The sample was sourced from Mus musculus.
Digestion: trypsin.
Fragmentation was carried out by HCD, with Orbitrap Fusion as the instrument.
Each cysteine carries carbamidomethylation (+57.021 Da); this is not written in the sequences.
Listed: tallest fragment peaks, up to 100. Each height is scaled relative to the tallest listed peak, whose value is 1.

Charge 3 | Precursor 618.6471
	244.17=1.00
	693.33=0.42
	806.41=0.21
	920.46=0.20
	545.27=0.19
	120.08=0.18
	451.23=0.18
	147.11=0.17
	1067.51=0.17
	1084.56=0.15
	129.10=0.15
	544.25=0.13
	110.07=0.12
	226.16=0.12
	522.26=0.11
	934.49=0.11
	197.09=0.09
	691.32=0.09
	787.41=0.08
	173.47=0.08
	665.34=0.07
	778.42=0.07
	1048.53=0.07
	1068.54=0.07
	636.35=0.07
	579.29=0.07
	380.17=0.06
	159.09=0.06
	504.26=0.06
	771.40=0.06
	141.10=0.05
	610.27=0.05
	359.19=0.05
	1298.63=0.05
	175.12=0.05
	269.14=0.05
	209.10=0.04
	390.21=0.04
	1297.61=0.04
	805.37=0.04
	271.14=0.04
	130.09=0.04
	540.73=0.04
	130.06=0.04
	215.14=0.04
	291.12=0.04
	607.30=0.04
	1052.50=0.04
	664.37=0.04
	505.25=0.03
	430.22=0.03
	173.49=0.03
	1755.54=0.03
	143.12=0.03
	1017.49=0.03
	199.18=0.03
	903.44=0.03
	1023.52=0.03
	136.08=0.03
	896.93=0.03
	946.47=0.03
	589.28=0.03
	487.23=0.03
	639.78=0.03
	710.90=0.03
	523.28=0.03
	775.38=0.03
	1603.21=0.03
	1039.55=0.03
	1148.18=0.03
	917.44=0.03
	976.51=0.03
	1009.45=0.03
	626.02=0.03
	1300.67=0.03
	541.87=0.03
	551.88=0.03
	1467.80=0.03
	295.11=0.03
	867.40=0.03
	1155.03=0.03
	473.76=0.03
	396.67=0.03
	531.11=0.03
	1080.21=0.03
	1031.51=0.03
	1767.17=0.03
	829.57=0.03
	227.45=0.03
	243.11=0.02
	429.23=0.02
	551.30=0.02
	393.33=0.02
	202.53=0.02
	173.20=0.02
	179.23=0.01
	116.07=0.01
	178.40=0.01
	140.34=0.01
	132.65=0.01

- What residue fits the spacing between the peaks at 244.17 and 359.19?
  Gap of 115.02 observed, consistent with residue mass 115.03 for aspartate (D).

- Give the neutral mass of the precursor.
  The calculation (m/z − 1.00728) × 3 returns 1852.919 Da.

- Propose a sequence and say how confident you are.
  - [+42.0106]-TAVHAGNINFK[+114.0429]WDPK [confident]

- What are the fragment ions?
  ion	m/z
y_1	147.11
y_2	244.17
y_3	359.19
y_4	545.27
y_5	787.41
y_6	934.49
y_7	1048.53
b_4	451.23
b_5	522.26
b_6	579.29
b_7	693.33
b_8	806.41
b_9	920.46
b_10	1067.51
y_1-H2O	129.10
y_1-NH3	130.09
y_2-H2O	226.16
y_6-NH3	917.44
y_7-NH3	1031.51
b_2-H2O	197.09
b_5-H2O	504.26
b_9-NH3	903.44
a_1	116.07
a_6	551.30
a_7	665.34
a_8	778.42
HA internal	209.10
AGN internal	243.11
HAGN internal	380.17
FK[+114.0429] internal	390.21
K[+114.0429]W internal	429.23
K[+114.0429]WD internal	544.25
imm(H)	110.07
imm(F)	120.08
imm(W)	159.09

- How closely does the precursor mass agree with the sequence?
  The calculated m/z equals 618.6480; accordingly, the error equals -1.4 ppm.

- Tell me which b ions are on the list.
  b4, b5, b6, b7, b8, b9 and b10.

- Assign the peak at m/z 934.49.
  The peak at m/z 934.49 belongs to y_6, i.e. the last 6 residues (FKWDPK), charge 1+.